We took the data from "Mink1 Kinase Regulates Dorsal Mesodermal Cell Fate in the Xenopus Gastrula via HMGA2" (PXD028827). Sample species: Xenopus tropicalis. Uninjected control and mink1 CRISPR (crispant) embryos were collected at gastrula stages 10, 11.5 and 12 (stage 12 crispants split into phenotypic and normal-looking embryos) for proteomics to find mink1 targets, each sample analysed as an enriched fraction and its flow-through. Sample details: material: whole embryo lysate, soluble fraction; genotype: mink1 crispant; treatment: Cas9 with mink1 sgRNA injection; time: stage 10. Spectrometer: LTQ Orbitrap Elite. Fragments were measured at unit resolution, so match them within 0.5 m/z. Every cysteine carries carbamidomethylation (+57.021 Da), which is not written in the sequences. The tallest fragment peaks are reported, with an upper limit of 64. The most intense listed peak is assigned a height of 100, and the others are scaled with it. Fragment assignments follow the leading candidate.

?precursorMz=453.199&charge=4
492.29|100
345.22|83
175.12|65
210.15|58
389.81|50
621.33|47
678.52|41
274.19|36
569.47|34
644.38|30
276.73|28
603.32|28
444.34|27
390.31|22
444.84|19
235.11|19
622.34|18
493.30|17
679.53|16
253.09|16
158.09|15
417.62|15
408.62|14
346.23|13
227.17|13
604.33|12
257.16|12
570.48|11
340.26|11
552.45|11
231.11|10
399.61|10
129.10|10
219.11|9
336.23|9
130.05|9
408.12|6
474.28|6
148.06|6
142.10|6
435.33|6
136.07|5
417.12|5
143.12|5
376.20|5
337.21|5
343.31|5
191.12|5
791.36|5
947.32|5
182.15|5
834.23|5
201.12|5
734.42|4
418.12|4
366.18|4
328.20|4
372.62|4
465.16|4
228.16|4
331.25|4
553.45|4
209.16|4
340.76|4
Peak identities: nothing assigned
Suggested sequence: no confident match